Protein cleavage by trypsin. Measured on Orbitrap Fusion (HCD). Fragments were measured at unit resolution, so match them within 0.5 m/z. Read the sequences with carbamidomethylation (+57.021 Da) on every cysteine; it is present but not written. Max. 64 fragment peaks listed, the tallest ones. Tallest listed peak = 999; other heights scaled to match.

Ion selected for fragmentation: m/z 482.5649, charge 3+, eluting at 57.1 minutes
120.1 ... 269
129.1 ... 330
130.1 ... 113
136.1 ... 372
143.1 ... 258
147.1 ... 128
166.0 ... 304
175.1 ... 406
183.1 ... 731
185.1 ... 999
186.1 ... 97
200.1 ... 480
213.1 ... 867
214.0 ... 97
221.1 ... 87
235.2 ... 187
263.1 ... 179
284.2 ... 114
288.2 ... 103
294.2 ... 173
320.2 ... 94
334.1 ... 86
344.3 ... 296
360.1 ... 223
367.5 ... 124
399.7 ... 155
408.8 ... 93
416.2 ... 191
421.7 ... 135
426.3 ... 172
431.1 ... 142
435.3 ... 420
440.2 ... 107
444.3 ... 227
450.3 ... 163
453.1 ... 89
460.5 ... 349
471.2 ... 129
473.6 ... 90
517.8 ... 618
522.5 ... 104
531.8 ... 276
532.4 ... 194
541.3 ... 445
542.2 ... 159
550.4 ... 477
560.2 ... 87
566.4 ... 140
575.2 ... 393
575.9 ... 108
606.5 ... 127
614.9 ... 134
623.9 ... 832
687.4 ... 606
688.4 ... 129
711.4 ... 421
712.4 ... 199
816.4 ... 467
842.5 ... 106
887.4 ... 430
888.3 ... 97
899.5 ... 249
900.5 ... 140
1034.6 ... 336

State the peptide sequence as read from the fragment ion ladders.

The uncharged mass of the precursor at m/z 482.5649 (3+) is 1444.673 Da.

The y-ion series, read from the C-terminus, with a start of 19.018 (water plus a proton):
y1 175.1: +156.1 = R
y2 288.2: +113.1 = L/I
y3 435.3: +147.1 = F
y4 550.4: +115.1 = D
y5 687.4: +137.0 = H
y6 816.4: +129.0 = E
y7 887.4: +71.0 = A
y8 1034.6: +147.2 = F
Subtracting the last y ion from MH+: 411.1 = an unresolved gap

The steps fix {411.1}FAEHDFLR, where a mass stands for residues that they leave open. Each L may be isoleucine.

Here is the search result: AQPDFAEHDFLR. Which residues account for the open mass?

411.1 Da is AQPD, whose residues add up to 411.175.
The peptide's calculated mass is 1444.674 Da.

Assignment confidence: 99%
Peak annotations: 120.1 = immonium F | 175.1 = y1 | 200.1 = b2 | 288.2 = y2 | 344.3 = y5^2+ | 399.7 = y6-H2O^2+ | 408.8 = y6^2+ | 435.3 = y3 | 444.3 = y7^2+ | 517.8 = y8^2+ | 541.3 = b5-H2O | 550.4 = y4 | 575.2 = y9^2+ | 623.9 = y10^2+ | 687.4 = y5 | 688.4 = y5 isotope | 816.4 = y6 | 887.4 = y7 | 888.3 = y7 isotope | 1034.6 = y8